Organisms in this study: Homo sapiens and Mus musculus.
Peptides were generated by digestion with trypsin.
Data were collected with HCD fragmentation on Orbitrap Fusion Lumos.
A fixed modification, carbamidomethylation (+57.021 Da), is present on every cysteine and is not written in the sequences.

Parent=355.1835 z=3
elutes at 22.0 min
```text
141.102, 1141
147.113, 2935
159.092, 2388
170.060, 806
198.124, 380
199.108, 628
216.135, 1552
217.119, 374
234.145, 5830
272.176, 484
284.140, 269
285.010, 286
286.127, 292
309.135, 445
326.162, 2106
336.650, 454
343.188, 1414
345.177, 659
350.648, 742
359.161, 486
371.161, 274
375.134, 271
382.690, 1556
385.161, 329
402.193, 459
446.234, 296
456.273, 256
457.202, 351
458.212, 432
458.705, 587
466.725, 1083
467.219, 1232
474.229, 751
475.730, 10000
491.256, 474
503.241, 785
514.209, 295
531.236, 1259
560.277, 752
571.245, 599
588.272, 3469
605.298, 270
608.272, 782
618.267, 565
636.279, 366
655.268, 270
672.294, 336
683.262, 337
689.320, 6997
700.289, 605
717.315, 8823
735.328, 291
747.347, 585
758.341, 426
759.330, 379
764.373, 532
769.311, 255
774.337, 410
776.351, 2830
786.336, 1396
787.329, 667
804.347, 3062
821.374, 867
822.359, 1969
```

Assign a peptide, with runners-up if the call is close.
IWRMNESK 99%

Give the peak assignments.
ion	m/z
y(1)	147.113
immonium W	159.092
y(2)-H2O	216.135
y(2)-NH3	217.119
y(2)	234.145
a(2)	272.176
y(3)-H2O	345.177
internal MNE	375.134
y(6)^2	382.690
internal RMN	402.193
b(3)	456.273
y(7)-H2O^2	466.725
y(7)-NH3^2	467.219
internal WRM	474.229
y(7)^2	475.730
internal RMNE	531.236
internal WRMN	588.272
y(5)	608.272
y(6)-NH3	747.347
y(6)	764.373

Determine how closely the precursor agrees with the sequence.
Error in ppm: +0.6 (calculated m/z 355.1833).

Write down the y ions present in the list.
y1, y2, y5, y6 and y7.

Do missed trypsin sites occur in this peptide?
After R3; 1 in total.